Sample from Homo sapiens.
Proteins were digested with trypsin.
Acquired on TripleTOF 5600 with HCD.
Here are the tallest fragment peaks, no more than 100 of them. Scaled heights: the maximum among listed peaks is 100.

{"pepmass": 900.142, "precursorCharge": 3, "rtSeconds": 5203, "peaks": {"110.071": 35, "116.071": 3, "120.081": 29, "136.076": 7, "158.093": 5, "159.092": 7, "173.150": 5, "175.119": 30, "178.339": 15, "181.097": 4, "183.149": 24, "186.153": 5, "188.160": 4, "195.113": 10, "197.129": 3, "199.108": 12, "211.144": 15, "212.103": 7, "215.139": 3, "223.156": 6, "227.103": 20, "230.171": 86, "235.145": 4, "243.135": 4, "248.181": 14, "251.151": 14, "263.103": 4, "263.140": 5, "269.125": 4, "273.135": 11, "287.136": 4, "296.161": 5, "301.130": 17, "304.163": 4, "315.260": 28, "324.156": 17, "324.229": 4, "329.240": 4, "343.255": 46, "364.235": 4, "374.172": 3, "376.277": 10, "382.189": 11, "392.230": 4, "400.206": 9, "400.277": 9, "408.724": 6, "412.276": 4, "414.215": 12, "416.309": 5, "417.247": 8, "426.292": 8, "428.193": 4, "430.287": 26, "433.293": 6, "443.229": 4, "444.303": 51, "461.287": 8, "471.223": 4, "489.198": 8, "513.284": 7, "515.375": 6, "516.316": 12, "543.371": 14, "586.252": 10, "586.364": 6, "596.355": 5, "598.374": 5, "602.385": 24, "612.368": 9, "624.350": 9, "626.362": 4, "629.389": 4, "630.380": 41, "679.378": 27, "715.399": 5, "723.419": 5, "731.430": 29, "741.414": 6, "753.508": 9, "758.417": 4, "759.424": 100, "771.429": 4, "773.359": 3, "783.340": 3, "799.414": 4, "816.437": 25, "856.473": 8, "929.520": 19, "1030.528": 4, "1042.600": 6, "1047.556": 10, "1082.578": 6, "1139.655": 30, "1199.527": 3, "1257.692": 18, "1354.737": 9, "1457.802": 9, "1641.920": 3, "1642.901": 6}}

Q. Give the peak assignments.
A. 175.12 [y1 +R], 304.16 [y2 +E], 417.25 [y3 +L], 516.32 [y4 +V], 679.38 [y5 +Y], 816.44 [y6 +H], 408.72 [y6++], 929.52 [y7 +L], 1042.60 [y8 +I], 1139.66 [y9 +P], 1354.74 [y12 +GGT], 343.26 [b1 +(tmt)-L], 444.30 [b2 +T], 630.38 [b3 +W], 759.42 [b4 +E], 856.47 [b5 +P], 1082.58 [b7 +PE], 158.09 [y1-NH3], 287.14 [y2-NH3], 799.41 [y6-NH3], 400.21 [y6-NH3++], 513.28 [y8-NH3++], 426.29 [b2-H2O], 612.37 [b3-H2O], 741.41 [b4-H2O], 315.26 [a1], 416.31 [a2], 602.39 [a3], 731.43 [a4], 181.10 [internal TP-H2O], 183.15 [internal PI-CO], 195.11 [internal PP], 199.11 [internal TP], 211.14 [internal PI], 215.14 [internal LE-CO], 223.16 [internal LH-CO], 227.10 [internal EP], 235.15 [internal YV-CO], 243.14 [internal LE], 251.15 [internal LH], 263.10 [internal FD], 263.14 [internal YV], 273.14 [internal HY-CO], 301.13 [internal HY], 324.16 [internal EPP], 324.23 [internal PIL], 364.24 [internal ILH], 374.17 [internal PEF], 414.22 [internal LHY], 461.29 [internal PILH], 471.22 [internal PPEF], 489.20 [internal PEFD], 586.25 [internal PPEFD], 624.35 [internal PILHY], 723.42 [internal PILHYV], 110.07 [imm H], 120.08 [imm F], 136.08 [imm Y], 159.09 [imm W], 230.17 [whole tag]

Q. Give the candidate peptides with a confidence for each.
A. (tmt)-LTWEPPEFDGGTPILHYVLER
Estimated confidence: almost certain

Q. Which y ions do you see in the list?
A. y1, y2, y3, y4, y5, y6, y7, y8, y9 and y12.

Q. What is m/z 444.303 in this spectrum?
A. m/z 444.303 is b2: the first 2 residues (LT), charge 1+.